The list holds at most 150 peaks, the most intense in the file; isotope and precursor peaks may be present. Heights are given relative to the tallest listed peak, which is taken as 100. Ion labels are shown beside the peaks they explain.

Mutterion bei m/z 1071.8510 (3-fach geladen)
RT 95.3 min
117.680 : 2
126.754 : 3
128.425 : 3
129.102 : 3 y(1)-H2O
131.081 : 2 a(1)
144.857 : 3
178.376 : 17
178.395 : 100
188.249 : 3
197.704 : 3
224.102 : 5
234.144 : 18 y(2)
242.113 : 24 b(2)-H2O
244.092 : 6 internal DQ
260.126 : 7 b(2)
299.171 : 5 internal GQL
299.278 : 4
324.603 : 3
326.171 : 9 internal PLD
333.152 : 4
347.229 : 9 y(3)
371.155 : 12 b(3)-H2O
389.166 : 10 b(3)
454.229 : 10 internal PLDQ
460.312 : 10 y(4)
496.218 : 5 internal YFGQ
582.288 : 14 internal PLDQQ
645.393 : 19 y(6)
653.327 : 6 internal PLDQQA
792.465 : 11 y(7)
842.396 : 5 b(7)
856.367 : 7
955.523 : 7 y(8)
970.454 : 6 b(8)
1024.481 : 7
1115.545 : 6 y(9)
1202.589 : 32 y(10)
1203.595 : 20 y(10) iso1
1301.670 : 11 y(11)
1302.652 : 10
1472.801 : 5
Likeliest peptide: [Carbamidomethyl]-TTEPLDQQAGSLNNESGLVSC[Carbamidomethyl]YFGQLLSK, probability 0.35
Precursor neutral mass: 3212.531 Da

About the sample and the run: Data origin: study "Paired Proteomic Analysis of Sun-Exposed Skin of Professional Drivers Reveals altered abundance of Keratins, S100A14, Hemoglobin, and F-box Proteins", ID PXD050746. The sample originates from Homo sapiens. Experimental condition: material: facial skin (microdermabrasion sample). The protease used was trypsin. Fragmentation: HCD; instrument: Orbitrap Fusion Lumos.